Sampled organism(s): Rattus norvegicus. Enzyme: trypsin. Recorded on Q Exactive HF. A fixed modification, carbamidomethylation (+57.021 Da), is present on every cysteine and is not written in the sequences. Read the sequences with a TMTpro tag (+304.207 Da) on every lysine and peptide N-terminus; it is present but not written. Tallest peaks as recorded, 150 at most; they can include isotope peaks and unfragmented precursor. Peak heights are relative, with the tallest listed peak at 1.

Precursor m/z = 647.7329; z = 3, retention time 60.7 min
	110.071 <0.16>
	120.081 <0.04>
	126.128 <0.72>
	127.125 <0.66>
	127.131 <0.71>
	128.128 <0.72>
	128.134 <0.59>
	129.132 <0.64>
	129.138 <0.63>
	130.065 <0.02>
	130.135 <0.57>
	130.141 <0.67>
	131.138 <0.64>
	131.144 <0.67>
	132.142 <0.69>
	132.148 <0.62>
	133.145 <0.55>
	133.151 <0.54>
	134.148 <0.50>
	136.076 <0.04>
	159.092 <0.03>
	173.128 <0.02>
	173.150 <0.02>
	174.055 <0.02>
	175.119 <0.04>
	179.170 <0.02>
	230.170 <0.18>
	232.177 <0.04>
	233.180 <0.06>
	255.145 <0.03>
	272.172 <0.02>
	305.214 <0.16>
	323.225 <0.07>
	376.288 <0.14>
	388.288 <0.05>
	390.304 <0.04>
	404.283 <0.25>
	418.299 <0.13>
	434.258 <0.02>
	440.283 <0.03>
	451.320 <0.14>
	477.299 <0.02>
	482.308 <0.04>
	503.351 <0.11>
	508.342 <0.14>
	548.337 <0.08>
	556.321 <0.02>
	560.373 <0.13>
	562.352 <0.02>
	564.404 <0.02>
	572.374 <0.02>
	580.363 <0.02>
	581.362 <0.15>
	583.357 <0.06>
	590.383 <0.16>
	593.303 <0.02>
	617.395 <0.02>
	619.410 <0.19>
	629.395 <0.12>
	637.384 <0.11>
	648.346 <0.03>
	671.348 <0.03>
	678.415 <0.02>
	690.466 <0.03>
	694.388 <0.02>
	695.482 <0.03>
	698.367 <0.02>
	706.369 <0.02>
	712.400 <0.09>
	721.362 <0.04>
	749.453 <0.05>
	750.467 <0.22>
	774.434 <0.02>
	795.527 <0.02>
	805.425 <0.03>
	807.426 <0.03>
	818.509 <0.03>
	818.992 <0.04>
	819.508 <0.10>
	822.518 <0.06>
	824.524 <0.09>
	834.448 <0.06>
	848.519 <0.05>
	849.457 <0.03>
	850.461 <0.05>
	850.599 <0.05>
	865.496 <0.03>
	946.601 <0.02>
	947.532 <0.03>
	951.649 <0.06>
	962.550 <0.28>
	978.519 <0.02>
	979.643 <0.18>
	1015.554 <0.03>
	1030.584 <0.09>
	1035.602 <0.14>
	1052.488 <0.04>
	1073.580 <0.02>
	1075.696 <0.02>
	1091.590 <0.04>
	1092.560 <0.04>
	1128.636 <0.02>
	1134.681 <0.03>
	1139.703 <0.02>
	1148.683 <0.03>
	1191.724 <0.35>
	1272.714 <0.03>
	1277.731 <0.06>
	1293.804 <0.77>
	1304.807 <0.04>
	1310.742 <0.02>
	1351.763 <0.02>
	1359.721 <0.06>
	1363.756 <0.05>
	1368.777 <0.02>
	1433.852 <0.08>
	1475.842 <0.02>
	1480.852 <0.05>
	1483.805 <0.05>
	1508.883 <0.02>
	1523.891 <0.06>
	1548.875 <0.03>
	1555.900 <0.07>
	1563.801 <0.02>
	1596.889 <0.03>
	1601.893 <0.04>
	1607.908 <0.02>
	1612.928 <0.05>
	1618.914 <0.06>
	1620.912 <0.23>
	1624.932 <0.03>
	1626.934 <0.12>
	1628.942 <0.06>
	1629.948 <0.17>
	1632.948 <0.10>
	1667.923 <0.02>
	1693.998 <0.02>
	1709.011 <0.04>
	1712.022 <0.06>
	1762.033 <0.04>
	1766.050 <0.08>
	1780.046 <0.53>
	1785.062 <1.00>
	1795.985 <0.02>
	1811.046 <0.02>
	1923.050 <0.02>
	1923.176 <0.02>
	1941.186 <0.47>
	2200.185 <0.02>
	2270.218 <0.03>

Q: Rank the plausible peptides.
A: LKEPDIEGK, 0.99

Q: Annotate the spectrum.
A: 128.13 (reporter) | 126.13 (reporter) | 127.13 (reporter) | 132.14 (reporter) | 131.14 (reporter) | 130.14 (reporter) | 127.13 (reporter) | 129.13 (reporter) | 131.14 (reporter) | 129.14 (reporter) | 132.15 (reporter) | 128.13 (reporter) | 130.14 (reporter) | 133.15 (reporter) | 133.15 (reporter) | 134.15 (reporter) | 1941.19 (prec) | 1191.72 (b5) | 962.55 (y6) | 750.47 (y4) | 979.64 (b3) | 305.21 (whole tag) | 451.32 (y1) | 508.34 (y2) | 418.30 (b1) | 637.38 (y3) | 1433.85 (b7) | 1523.89 (y8) | 951.65 (a3) | 850.60 (b2) | 1091.59 (y7) | 1304.81 (b6) | 390.30 (a1) | 865.50 (y5) | 1073.58 (y7-18)

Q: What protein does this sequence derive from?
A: Serine/threonine-protein kinase LMTK2 (Lmtk2, D3ZBH5), residues 1385 to 1393.

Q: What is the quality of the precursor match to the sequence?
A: The m/z calculates to 647.7327, so the error is +0.2 ppm.

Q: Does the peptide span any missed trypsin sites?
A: Yes; the enzyme missed 1, after K2.